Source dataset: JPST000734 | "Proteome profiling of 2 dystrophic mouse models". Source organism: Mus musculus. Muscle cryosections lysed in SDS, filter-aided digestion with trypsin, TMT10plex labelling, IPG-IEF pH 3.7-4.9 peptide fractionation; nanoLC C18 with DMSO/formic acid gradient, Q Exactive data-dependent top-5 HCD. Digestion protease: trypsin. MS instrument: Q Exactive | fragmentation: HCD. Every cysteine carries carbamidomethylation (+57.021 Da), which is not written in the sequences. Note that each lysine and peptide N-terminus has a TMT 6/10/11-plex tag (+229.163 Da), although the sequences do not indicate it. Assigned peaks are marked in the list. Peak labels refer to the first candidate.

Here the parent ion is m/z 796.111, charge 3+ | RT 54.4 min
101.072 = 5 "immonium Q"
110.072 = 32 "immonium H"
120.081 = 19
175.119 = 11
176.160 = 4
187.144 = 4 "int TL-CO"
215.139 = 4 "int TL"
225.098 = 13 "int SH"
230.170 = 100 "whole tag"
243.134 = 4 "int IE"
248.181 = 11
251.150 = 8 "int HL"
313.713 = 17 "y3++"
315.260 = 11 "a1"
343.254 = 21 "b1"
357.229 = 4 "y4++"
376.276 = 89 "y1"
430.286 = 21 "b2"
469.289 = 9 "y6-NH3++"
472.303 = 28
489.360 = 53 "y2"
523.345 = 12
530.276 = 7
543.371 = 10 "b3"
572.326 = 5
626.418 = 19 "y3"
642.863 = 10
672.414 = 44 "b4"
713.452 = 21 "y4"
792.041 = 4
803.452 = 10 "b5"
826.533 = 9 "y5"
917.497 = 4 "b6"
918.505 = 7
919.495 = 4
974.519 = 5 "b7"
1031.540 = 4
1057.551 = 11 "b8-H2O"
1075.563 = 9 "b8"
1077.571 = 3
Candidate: ISIEMNGTLEDQLSHLK, very high, 99%
Mods: only the fixed ones; Formula: C98[13C]8H178N24[15N]2O33S; Monoisotopic mass: 2385.2979 Da; Intensity explained: 81%; Bonds covered: 13 of 16; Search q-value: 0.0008; Organism: Mus musculus; Residues the ladder does not order: L9-Q12